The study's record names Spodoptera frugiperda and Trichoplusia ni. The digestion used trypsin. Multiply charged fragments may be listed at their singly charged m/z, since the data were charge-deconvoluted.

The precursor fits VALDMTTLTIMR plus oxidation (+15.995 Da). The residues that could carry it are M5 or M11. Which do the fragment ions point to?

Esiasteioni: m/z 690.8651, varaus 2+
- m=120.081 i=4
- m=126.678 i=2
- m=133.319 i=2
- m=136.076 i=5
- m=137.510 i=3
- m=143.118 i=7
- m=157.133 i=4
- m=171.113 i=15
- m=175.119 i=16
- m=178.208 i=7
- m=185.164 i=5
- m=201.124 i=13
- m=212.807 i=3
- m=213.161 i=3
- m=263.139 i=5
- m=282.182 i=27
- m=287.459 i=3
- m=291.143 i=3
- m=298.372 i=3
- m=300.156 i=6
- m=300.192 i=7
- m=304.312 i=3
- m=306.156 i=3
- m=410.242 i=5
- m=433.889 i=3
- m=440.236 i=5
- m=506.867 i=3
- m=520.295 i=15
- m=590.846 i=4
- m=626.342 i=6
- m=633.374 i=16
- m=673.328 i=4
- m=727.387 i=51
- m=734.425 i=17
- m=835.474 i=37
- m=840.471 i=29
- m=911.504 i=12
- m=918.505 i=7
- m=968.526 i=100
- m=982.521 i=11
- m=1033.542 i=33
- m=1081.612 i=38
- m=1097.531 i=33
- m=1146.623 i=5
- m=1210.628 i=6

The modification is on M5: VALDM[+15.9949]TTLTIMR. On the basis of y5+ at 633.374, y6+ at 734.425 and y7+ at 835.474, the site that fits is M5, not M11.

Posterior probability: 0.99
Peak annotations: y7+ at 835.474 | y9-CH4SO+ at 1033.542 | y9+ at 1097.531 | y6+ at 734.425 | y5+ at 633.374 | y1+ at 175.119 | y4+ at 520.295 | b2+ at 171.113 | y8+ at 982.521 | y8-CH4SO+ at 918.505 | a2+ at 143.118 | y10+ at 1210.628 | internal ALD at 300.156 | y10-CH4SO+ at 1146.623 | y2+ at 306.156